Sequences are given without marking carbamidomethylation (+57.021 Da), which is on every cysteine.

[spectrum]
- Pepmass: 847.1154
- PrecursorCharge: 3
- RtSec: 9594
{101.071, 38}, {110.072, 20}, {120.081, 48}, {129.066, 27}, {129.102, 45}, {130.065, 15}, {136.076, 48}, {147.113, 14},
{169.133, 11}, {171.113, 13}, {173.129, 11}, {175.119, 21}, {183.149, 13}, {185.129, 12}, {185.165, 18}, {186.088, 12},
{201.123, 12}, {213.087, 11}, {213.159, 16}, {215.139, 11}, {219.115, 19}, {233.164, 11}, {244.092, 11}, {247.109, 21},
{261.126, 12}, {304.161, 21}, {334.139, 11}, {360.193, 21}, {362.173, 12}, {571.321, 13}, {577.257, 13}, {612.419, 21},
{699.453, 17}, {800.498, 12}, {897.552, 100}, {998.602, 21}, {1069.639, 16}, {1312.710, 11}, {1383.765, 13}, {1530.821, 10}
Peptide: GAGSYTIM(ox)VLFADQATPTSPIRVK - 99%
Formula: C113H183N29O35S | Calculated monoisotopic mass: 2538.3152 Da | Error: +3.6 ppm | Matched intensity: 75% | Protein's organism: Homo sapiens | Observed mass: 2538.324 Da | Stretches of unproven order: G1-A2, S4-L10, D13-Q14, P20-V23
Labelled peaks: 897.55 is y8, 136.08 is immonium Y, 120.08 is immonium F, 129.10 is y1-H2O, 101.07 is a2, 129.07 is b2, 247.11 is internal M(ox)V, 998.60 is y9, 612.42 is y5, 360.19 is internal IM(ox)V, 219.12 is internal FA, 185.17 is internal VL-CO, 699.45 is y6, 1069.64 is y10, 213.16 is internal VL, 147.11 is y1, 1383.77 is y13, 186.09 is b3, 800.50 is y7, 362.17 is internal TIM(ox), 261.13 is internal IM(ox), 334.14 is internal FAD, 1312.71 is y12, 244.09 is internal DQ, 215.14 is internal TI, 1530.82 is y14

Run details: Taxon: Homo sapiens. Experimental condition: material: peripheral blood mononuclear cells; treatment: inflammatory stimulation; extract: nuclear proteins; method: Q Exactive LC-MS/MS. enzyme=trypsin. These are HCD spectra.